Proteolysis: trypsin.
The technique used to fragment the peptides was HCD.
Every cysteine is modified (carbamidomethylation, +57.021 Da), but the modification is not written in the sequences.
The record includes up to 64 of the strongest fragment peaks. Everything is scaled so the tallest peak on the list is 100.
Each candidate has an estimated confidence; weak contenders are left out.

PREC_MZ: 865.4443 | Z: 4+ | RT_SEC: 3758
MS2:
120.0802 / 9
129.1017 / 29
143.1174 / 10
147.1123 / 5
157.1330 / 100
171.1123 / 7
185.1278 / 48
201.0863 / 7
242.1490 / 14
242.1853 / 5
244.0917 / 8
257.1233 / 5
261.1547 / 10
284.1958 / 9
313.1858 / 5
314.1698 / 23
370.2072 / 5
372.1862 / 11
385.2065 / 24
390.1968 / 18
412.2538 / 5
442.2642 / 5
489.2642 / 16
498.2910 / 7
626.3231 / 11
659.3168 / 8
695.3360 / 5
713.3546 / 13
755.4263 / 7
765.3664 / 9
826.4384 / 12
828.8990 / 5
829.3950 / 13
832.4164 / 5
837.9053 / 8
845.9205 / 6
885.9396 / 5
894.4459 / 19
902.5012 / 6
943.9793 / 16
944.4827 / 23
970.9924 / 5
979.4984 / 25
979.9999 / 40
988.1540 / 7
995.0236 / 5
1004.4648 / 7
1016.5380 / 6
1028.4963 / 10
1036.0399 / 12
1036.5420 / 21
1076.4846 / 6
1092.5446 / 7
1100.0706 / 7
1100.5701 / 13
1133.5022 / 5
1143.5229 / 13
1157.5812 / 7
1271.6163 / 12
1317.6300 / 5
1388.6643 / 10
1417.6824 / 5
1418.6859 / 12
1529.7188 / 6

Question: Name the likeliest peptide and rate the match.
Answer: AIEALKEFNEDGALAVLQQFKDSDLSHVQ[Deamidated]NK
Probability correct: 0.85
Next best: AIEALKEFNEDGALAVLQQFKDSDLSHVQN[Deamidated]K (0.15)

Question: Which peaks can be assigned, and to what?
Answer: 157.1330 is a2, 185.1278 is b2, 979.9999 is y17++ 13C, 129.1017 is y1-H2O, 979.4984 is y17++, 385.2065 is b4, 314.1698 is b3, 944.4827 is y16++ 13C, 1036.5420 is y18++ 13C, 894.4459 is y15++, 390.1968 is y3, 489.2642 is y4, 943.9793 is y16++, 242.1490 is internal LQ, 829.3950 is y14-NH3++, 1100.5701 is y20++ 13C, 1143.5229 is y10, 713.3546 is y6, 1418.6859 is y12, 1271.6163 is y11, 1036.0399 is y18++, 826.4384 is y7, 626.3231 is y5, 372.1862 is y3-H2O, 1388.6643 is b13, 1028.4963 is y9, 143.1174 is internal AV-CO, 261.1547 is y2, 120.0802 is immonium F, 284.1958 is internal LAV, 765.3664 is y13-NH3++, 244.0917 is internal NE, 837.9053 is y14++, 659.3168 is b12++, 201.0863 is internal EA, 498.2910 is b5, 1100.0706 is y20++, 171.1123 is internal AV, 755.4263 is b7, 1157.5812 is y21++, 902.5012 is b8, 1529.7188 is y13-NH3, 1016.5380 is b9, 147.1123 is y1, 242.1853 is internal LK, 313.1858 is internal GALA, 1317.6300 is b12, 970.9924 is y17-NH3++, 370.2072 is internal LQQ, 442.2642 is internal EALK, 412.2538 is internal AVLQ, 828.8990 is y14-H2O++, 257.1233 is internal QQ, 885.9396 is y15-NH3++

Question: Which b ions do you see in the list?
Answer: b2, b3, b4, b5, b7, b8, b9, b12 and b13.

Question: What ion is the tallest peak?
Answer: The m/z 157.1330 peak is a2, meaning the first 2 residues (AI), charge 1+, minus CO.

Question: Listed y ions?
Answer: y1, y2, y3, y4, y5, y6, y7, y9, y10, y11, y12, y14, y15, y16, y17, y18, y20 and y21.